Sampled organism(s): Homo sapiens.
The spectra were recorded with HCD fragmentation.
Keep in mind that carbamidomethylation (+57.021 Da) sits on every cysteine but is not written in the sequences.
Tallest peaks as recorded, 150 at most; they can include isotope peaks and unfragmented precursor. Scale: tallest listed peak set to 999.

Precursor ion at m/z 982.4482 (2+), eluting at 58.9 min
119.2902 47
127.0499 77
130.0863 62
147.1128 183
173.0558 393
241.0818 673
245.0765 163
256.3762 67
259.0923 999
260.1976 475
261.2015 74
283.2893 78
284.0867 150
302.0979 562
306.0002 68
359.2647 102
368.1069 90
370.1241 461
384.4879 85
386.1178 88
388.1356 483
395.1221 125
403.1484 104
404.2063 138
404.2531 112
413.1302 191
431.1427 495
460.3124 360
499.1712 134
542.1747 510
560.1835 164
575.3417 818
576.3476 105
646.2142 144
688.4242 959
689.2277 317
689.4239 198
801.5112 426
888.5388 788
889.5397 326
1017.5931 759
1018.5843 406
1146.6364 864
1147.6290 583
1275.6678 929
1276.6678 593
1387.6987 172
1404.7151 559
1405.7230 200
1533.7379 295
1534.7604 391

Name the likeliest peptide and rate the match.
GDEEEEEEESILDTVLK [near certain, 99%]

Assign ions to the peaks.
y1-NH3 130.09 | y1 147.11 | b2 173.06 | EE-H2O internal 241.08 | DE internal 245.08 | EE internal 259.09 | y2 260.20 | y2 isotope 261.20 | b3-H2O 284.09 | b3 302.10 | y3 359.26 | EEE-H2O internal 370.12 | EEE internal 388.14 | a4 403.15 | b4-H2O 413.13 | b4 431.14 | y4 460.31 | b5-H2O 542.17 | b5 560.18 | y5 575.34 | y5 isotope 576.35 | y6 688.42 | b6 689.23 | y6 isotope 689.42 | y7 801.51 | y8 888.54 | y8 isotope 889.54 | y9 1017.59 | y10 1146.64 | y11 1275.67 | y11 isotope 1276.67 | y12-NH3 1387.70 | y12 1404.72 | y12 isotope 1405.72 | y13 1533.74